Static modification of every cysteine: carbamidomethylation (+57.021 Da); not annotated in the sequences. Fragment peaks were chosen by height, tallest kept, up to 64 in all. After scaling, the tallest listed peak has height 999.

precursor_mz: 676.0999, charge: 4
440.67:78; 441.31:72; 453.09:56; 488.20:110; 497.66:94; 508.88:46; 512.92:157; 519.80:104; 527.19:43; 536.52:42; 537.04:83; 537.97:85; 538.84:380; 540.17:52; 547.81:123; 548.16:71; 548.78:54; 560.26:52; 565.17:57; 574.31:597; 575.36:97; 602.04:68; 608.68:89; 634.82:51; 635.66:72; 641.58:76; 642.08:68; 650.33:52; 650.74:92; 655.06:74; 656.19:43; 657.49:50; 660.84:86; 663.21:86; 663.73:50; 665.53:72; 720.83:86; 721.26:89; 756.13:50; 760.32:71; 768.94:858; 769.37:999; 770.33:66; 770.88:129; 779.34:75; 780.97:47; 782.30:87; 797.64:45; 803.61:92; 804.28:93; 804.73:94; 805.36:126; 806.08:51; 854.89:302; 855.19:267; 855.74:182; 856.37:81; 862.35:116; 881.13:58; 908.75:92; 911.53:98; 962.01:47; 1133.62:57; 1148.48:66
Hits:
  M[Oxidation]FQQEVTITAPN[Deamidated]GLHTRPAAQFVK (0.70)
  M[Oxidation]FQQEVTITAPNGLHTRPAAQ[Deamidated]FVK (0.10)
  M[Oxidation]FQQEVTITAPNGLHTR[Deamidated]PAAQFVK (0.05)
Positional isomers that this scan does not fully resolve.
Protein: Phosphocarrier protein HPr (ptsH, P0AA06) | Residues: 1-24 | Neutral mass: 2700.370 Da
Annotated peaks, assuming the first: [(720.83, "y13²⁺"), (769.37, "y14²⁺ +P"), (804.73, "y15²⁺ +A"), (854.89, "y16²⁺ +T"), (911.53, "y17²⁺ +I"), (962.01, "y18²⁺ +T"), (779.34, "b6"), (574.31, "y5-H2O"), (862.35, "b7-H2O"), (1148.48, "b10-NH3"), (575.36, "y5-H2O 13C")]

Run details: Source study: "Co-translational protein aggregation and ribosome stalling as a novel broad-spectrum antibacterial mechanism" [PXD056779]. Species of origin: Escherichia coli. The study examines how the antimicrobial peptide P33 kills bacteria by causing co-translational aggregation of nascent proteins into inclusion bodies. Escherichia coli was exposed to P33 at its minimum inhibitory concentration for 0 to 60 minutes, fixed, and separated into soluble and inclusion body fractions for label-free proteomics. Sample conditions: material: cells. Protease: trypsin. Acquisition instrument: LTQ Orbitrap Elite. MS2 resolution: low (0.5 m/z tolerance).